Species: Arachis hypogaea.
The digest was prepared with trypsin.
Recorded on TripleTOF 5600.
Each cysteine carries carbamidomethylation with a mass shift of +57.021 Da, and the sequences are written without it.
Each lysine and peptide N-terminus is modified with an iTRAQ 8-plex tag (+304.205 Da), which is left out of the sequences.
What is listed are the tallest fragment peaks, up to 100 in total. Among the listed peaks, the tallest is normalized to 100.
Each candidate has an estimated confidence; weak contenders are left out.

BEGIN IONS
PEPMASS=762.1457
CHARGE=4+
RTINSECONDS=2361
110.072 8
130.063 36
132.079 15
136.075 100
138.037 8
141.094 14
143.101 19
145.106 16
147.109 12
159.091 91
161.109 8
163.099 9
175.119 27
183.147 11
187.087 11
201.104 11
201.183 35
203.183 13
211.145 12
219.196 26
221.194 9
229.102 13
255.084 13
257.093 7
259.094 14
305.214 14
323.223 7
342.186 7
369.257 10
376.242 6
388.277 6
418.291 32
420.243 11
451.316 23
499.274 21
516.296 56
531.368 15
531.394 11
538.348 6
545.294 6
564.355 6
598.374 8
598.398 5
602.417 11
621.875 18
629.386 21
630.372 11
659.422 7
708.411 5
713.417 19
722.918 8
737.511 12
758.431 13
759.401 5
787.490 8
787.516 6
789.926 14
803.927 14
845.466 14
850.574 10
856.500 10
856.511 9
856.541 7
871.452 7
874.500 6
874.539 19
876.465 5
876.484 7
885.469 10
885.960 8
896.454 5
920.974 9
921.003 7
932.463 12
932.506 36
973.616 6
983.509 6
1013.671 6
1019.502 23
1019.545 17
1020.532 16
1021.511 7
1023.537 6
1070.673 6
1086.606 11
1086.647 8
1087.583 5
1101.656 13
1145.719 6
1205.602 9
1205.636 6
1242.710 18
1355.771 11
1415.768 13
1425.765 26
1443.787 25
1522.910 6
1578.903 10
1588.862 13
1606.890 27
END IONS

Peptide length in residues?
The peptide has 22 residues.

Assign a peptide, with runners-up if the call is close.
KLYGGN[Deamidated]GGSYYAWSSSELPMLR [confident, 98%]

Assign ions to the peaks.
immonium Y at 136.075, immonium W at 159.091, y4 at 516.296, y1 at 175.119, b10 at 1606.890, b9 at 1443.787, y9 at 1019.502, y4-NH3 at 499.274, y5 at 629.386, b6 2+ at 621.875, b6 at 1242.710, whole tag at 305.214, b10 2+ at 803.927, y7 at 845.466, b10-H2O at 1588.862, y6 at 758.431, b1 at 737.511, b1 2+ at 369.257, b11 2+ at 885.469, b12 2+ at 920.974, y10 at 1205.602, int(LPM) at 342.186, b5 2+ at 564.355, b3 at 1013.671, b4 at 1070.673, b11-H2O 2+ at 876.465